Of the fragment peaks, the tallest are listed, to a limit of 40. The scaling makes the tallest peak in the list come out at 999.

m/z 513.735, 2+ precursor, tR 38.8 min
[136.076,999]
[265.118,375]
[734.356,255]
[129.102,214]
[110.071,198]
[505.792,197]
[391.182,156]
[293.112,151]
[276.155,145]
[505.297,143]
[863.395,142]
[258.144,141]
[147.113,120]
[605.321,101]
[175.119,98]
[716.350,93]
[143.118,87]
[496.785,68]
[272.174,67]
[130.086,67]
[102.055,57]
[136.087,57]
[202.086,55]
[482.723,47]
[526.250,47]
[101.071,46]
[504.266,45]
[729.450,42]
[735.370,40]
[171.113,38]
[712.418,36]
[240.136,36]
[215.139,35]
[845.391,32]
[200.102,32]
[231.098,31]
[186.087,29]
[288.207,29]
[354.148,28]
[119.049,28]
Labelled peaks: imm Y (136.076), a2 (265.118), y6 (734.356), y1-H2O (129.102), y3 (391.182), b2 (293.112), y2 (276.155), y7 (863.395), y2-H2O (258.144), y1 (147.113), y6-H2O (716.350), y1-NH3 (130.086), imm E (102.055), y4 (504.266), int(TI) (215.139), y7-H2O (845.391), int(ET) (231.098)
Call: YEETIDEK, 99%
Modifications: none; Calculated mass: 1025.4553 Da; Explained intensity: 66%; Bond coverage: 6 of 7; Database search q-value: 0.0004

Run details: The protease here was trypsin. The method of fragmentation was HCD.